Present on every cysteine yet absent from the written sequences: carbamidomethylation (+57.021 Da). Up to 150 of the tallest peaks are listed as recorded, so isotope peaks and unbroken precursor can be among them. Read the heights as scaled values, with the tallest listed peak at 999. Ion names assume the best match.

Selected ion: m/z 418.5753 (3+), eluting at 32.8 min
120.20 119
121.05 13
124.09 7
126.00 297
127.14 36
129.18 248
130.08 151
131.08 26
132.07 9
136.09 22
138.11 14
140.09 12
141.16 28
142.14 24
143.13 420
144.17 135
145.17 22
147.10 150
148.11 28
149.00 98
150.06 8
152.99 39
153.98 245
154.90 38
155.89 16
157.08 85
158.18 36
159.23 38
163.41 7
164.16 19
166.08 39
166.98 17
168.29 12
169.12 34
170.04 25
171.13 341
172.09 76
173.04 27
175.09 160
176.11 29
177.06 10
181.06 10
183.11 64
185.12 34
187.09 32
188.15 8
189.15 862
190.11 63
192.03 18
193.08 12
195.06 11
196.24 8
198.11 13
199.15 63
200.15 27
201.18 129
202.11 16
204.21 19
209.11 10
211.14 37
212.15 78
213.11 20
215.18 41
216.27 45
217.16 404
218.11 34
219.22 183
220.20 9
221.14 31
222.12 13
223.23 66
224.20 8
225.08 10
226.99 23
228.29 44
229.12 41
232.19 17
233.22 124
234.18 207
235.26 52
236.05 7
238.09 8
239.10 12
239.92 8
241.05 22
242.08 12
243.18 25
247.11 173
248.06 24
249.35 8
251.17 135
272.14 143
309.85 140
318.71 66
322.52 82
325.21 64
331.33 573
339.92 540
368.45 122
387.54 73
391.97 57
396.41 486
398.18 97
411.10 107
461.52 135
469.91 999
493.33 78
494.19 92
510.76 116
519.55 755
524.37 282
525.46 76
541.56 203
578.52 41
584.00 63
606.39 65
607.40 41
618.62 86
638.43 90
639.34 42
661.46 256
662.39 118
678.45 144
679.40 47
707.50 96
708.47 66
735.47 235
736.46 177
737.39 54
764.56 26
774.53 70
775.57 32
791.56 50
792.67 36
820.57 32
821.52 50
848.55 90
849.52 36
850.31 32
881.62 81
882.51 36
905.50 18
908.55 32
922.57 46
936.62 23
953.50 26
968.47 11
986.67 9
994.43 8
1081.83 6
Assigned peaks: y1 (175.09); y2 (272.14); y4 (541.56); y5 (678.45); y5(2+) (339.92); y6 (791.56); y6(2+) (396.41); y7(2+) (469.91); y8(2+) (519.55); y9(2+) (584.00); b2 (217.16); y1-H2O (157.08); y4-NH3 (524.37); y5-NH3 (661.46); b2-H2O (199.15); a2 (189.15); immonium F (120.20); y4-NH3 13C (525.46); y5-NH3 13C (662.39); y5 13C (679.40)
Best hit: SEVFIHLRPR
Estimated confidence: 0.99
Mods: none
Theoretical neutral mass: 1252.7040 Da
Precursor mass error: +0.0 ppm
Share of listed intensity explained: 41%
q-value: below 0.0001
Protein: Allophanate hydrolase (atzF, A0QUF4)
Residues whose order the peaks leave open: L7-R8

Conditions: Organism of origin: Mycolicibacterium smegmatis. The sample: material: whole cells; medium: Middlebrook 7H9; time: mid-exponential phase (OD600 0.8); genotype: wild type. Cleavage enzyme: trypsin. Acquired on Orbitrap Fusion. Fragment m/z values are accurate only to about 0.5.